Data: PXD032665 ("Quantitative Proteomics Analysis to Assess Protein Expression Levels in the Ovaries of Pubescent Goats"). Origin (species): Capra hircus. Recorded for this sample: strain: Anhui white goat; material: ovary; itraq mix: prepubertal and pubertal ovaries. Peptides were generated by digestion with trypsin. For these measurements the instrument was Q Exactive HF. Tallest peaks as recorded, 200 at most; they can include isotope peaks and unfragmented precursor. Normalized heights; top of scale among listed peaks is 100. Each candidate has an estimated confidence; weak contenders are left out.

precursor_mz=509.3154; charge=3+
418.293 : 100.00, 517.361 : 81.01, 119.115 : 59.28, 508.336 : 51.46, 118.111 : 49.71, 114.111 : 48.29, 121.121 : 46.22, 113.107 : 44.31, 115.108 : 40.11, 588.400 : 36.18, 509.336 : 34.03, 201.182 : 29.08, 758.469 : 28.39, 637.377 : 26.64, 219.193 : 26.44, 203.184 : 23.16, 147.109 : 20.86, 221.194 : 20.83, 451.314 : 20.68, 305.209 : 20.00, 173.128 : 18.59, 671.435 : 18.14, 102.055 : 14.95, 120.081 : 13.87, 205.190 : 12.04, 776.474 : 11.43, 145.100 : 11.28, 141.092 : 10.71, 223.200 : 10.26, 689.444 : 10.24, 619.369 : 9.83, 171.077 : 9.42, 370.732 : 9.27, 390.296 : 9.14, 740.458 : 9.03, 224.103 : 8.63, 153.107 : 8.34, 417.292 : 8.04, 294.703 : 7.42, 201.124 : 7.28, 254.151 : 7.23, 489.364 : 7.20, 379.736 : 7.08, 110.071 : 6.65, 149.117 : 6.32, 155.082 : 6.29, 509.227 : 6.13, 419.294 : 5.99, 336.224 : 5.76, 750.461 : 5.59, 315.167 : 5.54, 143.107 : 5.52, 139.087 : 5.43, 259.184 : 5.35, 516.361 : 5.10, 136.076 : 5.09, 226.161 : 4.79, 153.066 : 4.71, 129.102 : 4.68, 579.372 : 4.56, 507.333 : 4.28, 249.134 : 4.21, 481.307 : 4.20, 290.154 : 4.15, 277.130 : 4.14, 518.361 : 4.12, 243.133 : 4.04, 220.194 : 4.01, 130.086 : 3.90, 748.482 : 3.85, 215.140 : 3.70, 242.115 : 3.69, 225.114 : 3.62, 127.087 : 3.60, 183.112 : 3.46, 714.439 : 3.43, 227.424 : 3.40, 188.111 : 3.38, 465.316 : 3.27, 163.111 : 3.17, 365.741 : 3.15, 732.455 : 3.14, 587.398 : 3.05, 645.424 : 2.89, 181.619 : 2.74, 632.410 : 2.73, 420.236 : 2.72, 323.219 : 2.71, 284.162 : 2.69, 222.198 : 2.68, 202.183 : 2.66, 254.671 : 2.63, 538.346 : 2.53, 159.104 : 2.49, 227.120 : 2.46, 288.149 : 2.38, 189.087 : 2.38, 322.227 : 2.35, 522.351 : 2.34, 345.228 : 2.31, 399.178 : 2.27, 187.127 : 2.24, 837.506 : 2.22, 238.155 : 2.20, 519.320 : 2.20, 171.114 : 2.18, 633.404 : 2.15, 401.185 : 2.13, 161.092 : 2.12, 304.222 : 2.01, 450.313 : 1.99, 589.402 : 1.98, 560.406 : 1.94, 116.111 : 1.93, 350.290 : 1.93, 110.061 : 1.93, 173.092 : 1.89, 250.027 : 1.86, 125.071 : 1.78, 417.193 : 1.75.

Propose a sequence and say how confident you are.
{"[+304.2054]-LVATSLEGK[+304.2054]": 0.99}

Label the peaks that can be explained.
418.293 → b1
517.361 → b2
119.115 → reporter
118.111 → reporter
114.111 → reporter
121.121 → reporter
113.107 → reporter
115.108 → reporter
588.400 → b3
758.469 → b5-H2O
637.377 → y3
451.314 → y1
305.209 → tag ion
671.435 → b4-H2O
102.055 → imm. E
776.474 → b5
689.444 → b4
619.369 → y3-H2O
171.077 → int(TS-H2O)
390.296 → a1
489.364 → a2
155.082 → int(AT-H2O)
419.294 → b1 iso1
750.461 → y4
226.161 → y1 2+
518.361 → b2 iso1
243.133 → int(LE)
748.482 → a5
732.455 → y4-H2O
254.671 → y2 2+
189.087 → int(TS)
161.092 → int(TS-CO)
589.402 → b3 iso1
560.406 → a3
116.111 → reporter
173.092 → int(AT)